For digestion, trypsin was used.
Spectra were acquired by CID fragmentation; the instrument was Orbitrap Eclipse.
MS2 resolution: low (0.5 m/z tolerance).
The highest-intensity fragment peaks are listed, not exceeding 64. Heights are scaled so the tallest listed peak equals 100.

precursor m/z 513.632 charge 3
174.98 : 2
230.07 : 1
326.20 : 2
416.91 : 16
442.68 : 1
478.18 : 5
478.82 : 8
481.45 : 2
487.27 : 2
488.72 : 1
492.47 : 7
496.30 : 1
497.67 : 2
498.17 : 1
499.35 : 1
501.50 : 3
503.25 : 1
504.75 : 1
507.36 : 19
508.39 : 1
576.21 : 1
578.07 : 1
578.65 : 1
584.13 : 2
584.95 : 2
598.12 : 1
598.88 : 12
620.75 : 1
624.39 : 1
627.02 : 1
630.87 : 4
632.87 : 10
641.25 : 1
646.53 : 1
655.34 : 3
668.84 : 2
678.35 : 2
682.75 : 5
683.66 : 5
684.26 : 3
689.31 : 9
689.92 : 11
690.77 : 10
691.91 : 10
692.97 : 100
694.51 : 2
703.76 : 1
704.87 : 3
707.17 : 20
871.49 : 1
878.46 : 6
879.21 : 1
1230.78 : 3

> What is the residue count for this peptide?
Its length is 9 residues.

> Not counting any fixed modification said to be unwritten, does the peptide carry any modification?
Yes, this peptide carries a TMTpro tag on the N-terminus and a TMTpro tag on K6.

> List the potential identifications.
[TMTpro]-SDAEGK[TMTpro]PAR
Certainty: 95%

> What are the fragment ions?
174.98 (y1+), 326.20 (y3-NH3+), 416.91 (y5++), 507.36 (b2+), 508.39 (b2+ isotope), 598.88 (b6++), 682.75 (b8++), 689.31 (b4-H2O+), 707.17 (b4+)